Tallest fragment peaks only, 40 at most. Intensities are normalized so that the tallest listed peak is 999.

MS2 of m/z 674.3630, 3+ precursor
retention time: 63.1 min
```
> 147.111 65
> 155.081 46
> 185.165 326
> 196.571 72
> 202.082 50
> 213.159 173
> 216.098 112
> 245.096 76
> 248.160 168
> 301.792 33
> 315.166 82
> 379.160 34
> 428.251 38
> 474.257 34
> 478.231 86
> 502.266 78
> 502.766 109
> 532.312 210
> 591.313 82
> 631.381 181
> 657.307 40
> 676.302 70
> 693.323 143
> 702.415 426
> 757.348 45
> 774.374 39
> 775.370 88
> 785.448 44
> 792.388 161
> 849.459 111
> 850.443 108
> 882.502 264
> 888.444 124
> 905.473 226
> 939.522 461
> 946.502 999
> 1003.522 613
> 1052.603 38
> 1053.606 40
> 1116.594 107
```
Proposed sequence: IVSQYSNLLGPM(ox)AVNAVTK - 0.99
Monoisotopic mass: 2020.0663 Da
Error: +0.4 ppm
Intensity explained: 88%
Backbone bonds with an ion: 13 of 18
Protein: T-complex protein 1 subunit delta (SMACR_00605, A0A8S8ZHD3)
Protein positions: 167-185
Residues the ladder does not order: I1-V2, S3-Q4, S6-N7, N15-V17
Labelled peaks: 147.11 -> y1+ | 155.08 -> internal GP | 185.17 -> a2+ | 202.08 -> internal SN | 213.16 -> b2+ | 216.10 -> internal SQ | 245.10 -> internal PM(ox) | 248.16 -> y2+ | 315.17 -> internal VSQ | 379.16 -> internal SQY | 428.25 -> b4+ | 478.23 -> internal VSQY | 502.27 -> y10++ | 532.31 -> y5+ | 591.31 -> b5+ | 631.38 -> y6+ | 702.42 -> y7+ | 774.37 -> b7-H2O+ | 775.37 -> b7-NH3+ | 785.45 -> y8-CH4SO+ | 792.39 -> b7+ | 849.46 -> y8+ | 882.50 -> y9-CH4SO+ | 888.44 -> b8-NH3+ | 905.47 -> b8+ | 939.52 -> y10-CH4SO+ | 946.50 -> y9+ | 1003.52 -> y10+ | 1052.60 -> y11-CH4SO+ | 1053.61 -> y11-CH4SO+ M+1

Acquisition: The sample comes from Sordaria macrospora. Recorded for this sample: strain: R19027 (wild type); genotype: wild type; genome: PRJNA391581; material: mycelium; time: 7 days; medium: BMM liquid medium; method: trypsin digestion, pH 8. Proteolysis: trypsin.